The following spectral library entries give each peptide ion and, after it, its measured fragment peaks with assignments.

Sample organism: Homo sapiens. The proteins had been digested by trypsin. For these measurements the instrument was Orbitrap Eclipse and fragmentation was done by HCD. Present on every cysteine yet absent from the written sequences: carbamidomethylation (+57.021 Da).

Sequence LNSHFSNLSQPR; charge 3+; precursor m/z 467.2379
120.080  444 [immonium F]
129.102  547
131.081  246
136.076  194
159.076  360
175.118  408 [y1+]
202.082  201
229.032  646
272.171  440 [y2+]
303.215  267
319.161  328
339.140  292 [int NSH]
372.174  241
400.230  315 [y3+]
407.720  413
432.247  380
458.239  292
459.696  196
487.261  999 [y4+]
506.733  189
537.243  406
561.289  809
636.311  291
674.372  524
731.378  232
775.425  398
800.371  242 [b7+]
801.413  357 [y7+]
832.451  433
931.475  220
948.489  312 [y8+]
ID confidence: fairly high

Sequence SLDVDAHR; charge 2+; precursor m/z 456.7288
129.102  204
136.076  401
138.066  94
158.094  84 [y1-NH3+]
173.128  545 [a2+]
175.119  252 [y1+]
201.124  111 [b2+]
202.081  75
223.155  736
229.017  110
229.041  130
251.151  249
286.150  89
316.149  99 [b3+]
383.217  184 [y3+]
498.243  156 [y4+]
531.294  120
532.289  154
597.308  191 [y5+]
643.319  140
660.329  516
661.333  999
672.325  131
712.335  590 [y6+]
773.420  144
774.416  697
ID confidence: high